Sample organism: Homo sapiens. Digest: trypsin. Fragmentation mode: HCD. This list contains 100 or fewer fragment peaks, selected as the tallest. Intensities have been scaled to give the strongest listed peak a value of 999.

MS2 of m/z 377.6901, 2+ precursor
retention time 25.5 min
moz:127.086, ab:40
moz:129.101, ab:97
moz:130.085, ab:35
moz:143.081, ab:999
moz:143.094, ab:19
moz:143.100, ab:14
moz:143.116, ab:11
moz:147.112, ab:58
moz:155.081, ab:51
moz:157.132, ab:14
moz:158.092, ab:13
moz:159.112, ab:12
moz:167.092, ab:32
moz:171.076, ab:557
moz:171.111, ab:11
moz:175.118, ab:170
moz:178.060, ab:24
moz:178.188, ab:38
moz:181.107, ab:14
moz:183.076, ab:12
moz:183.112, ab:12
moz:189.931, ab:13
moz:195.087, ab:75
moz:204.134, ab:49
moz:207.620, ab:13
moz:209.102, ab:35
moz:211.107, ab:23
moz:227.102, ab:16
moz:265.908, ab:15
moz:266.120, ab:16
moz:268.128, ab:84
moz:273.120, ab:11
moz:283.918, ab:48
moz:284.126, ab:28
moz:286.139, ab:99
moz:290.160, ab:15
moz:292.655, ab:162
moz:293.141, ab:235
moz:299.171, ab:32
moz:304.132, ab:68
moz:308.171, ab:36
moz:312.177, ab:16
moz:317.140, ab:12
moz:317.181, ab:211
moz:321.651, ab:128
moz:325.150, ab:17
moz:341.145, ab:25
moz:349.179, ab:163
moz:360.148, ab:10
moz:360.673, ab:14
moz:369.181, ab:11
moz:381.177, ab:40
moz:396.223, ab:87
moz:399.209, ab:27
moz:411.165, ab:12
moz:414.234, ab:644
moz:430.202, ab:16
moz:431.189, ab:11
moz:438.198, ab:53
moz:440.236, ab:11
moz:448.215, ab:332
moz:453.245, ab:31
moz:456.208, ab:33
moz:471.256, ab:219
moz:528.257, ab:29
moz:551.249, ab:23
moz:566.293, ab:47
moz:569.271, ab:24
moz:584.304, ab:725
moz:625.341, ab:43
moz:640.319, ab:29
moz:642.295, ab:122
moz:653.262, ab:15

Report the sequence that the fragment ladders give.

The neutral mass of the precursor (m/z 377.6901, 2+) is 753.366 Da.

y series, C-terminal residue first, counted from water plus a proton (19.018):
y1 147.112: +128.094 = K
y2 204.134: +57.022 = G
y3 317.181: +113.047 = P(+15.99)
y4 414.234: +97.053 = P
y5 471.256: +57.022 = G
y6 584.304: +113.048 = P(+15.99)
From the last y ion to the intact peptide (MH+): 170.07 = a gap that this step does not resolve

b ions, from the N-terminus, starting at a proton (1.007):
b? 171.076: +170.069 = a gap that this step does not resolve
b? 284.126: +113.050 = P(+15.99)
b? 341.145: +57.019 = G
b? 438.198: +97.053 = P
b? 551.249: +113.051 = P(+15.99)
End of the b ladder to MH+ - H2O: 185.11 = a gap, perhaps G + K

These steps get as far as <170.069>P[Oxidation]GPP[Oxidation]GK, leaving the gaps open.

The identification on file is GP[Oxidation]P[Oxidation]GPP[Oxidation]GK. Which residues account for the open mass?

- GP[Oxidation]: calculated 170.069, observed 170.069
The peptide's calculated mass is 753.366 Da.

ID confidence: 90%
Fragment matches:
| m/z | ion |
|---|---|
| 127.086 | int GP-CO |
| 129.101 | y1-H2O |
| 130.085 | y1-NH3 |
| 143.081 | a2 |
| 147.112 | y1 |
| 155.081 | int GP |
| 171.076 | b2 |
| 183.112 | int PP[Oxidation]-CO |
| 204.134 | y2 |
| 207.620 | y4²⁺ |
| 211.107 | int PP[Oxidation] |
| 227.102 | int P[Oxidation]P[Oxidation] |
| 268.128 | int P[Oxidation]GP |
| 284.126 | b3 |
| 292.655 | y6²⁺ |
| 299.171 | y3-H2O |
| 317.181 | y3 |
| 325.150 | int GPP[Oxidation]G |
| 341.145 | b4 |
| 349.179 | y7²⁺ |
| 381.177 | int P[Oxidation]P[Oxidation]GP |
| 396.223 | y4-H2O |
| 414.234 | y4 |
| 438.198 | b5 |
| 471.256 | y5 |
| 551.249 | b6 |
| 584.304 | y6 |